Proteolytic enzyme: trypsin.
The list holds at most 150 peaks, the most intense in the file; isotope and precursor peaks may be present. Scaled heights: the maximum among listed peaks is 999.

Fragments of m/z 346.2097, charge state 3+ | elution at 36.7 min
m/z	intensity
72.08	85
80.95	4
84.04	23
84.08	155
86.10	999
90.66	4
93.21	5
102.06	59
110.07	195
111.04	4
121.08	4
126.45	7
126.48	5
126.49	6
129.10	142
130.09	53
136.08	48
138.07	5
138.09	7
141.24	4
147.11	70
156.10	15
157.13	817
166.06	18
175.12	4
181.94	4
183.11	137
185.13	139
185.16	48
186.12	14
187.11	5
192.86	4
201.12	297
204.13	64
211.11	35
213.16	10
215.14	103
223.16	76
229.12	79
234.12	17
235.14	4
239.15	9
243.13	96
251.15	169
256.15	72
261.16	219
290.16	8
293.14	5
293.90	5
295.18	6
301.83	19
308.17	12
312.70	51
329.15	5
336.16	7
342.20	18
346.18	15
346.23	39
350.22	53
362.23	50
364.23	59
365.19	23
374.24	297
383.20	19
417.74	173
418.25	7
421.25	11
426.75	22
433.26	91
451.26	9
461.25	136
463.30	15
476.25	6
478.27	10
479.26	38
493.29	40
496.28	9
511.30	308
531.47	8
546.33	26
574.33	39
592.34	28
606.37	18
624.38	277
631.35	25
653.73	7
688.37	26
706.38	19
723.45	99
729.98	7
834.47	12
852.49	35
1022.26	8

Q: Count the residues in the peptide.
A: It contains 10 residues.

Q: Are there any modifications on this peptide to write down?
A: None.

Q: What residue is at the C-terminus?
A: That is lysine (K).

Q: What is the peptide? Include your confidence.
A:
1. ALEVLHLGGK	near certain

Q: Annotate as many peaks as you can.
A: imm. L/I = 86.10 | a2 = 157.13 | y5 = 511.30 | y4 = 374.24 | internal EV-CO = 201.12 | y6 = 624.38 | y3 = 261.16 | imm. H = 110.07 | y8-H2O++ = 417.74 | internal LH = 251.15 | imm. K-NH3 = 84.08 | y1-H2O = 129.10 | b2 = 185.13 | internal LE-CO = 215.14 | y7 = 723.45 | internal LE = 243.13 | imm. V = 72.08 | internal EV = 229.12 | internal LH-CO = 223.16 | y5++ = 256.15 | y1 = 147.11 | y2 = 204.13 | internal LHL = 364.23 | imm. E = 102.06 | y1-NH3 = 130.09 | internal VLH = 350.22 | y6++ = 312.70 | y7++ = 362.23 | internal VL-CO = 185.16 | internal EVLH = 479.26 | y8 = 852.49 | internal EV-H2O = 211.11 | internal HLGG = 365.19 | imm. E-H2O = 84.04 | y8++ = 426.75 | internal LEV = 342.20 | internal VLHL = 463.30 | y2-H2O = 186.12 | internal HLG = 308.17 | internal VL = 213.16 | y8-H2O++ isotope = 418.25 | y2-NH3 = 187.11

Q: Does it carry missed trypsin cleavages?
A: None.